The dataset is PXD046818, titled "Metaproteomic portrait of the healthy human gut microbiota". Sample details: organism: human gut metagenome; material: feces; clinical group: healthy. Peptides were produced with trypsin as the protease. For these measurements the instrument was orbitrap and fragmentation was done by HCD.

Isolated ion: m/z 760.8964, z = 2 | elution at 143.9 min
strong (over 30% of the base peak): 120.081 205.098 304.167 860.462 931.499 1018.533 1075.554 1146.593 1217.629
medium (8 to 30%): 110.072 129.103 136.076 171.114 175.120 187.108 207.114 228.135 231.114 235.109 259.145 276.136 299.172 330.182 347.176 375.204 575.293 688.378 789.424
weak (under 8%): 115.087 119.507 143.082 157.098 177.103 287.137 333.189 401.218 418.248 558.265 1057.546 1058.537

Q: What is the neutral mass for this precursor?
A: The expression (m/z − 1.00728) × 2 evaluates to 1519.778 Da.

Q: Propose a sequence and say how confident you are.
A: FGVAAGSAATLNQGTR, confident, 99%

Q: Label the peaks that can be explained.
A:
y1	175.120
y3	333.189
y5	575.293
y6	688.378
y7	789.424
y8	860.462
y9	931.499
y10	1018.533
y11	1075.554
y12	1146.593
y13	1217.629
b2	205.098
b3	304.167
b4	375.204
y2-NH3	259.145
y5-NH3	558.265
y11-H2O	1057.546
a2	177.103
int(AA-CO)	115.087
int(GV-CO)	129.103
int(AA)	143.082
int(GV)	157.098
int(VA)	171.114
int(LN)	228.135
int(QGT)	287.137
int(GVAA)	299.172
F immonium	120.081

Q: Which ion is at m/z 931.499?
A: At m/z 931.499 the ion is y9, which denotes the last 9 residues (AATLNQGTR), charge 1+.

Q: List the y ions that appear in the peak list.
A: y1, y3, y5, y6, y7, y8, y9, y10, y11, y12 and y13.

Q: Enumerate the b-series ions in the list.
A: b2, b3 and b4.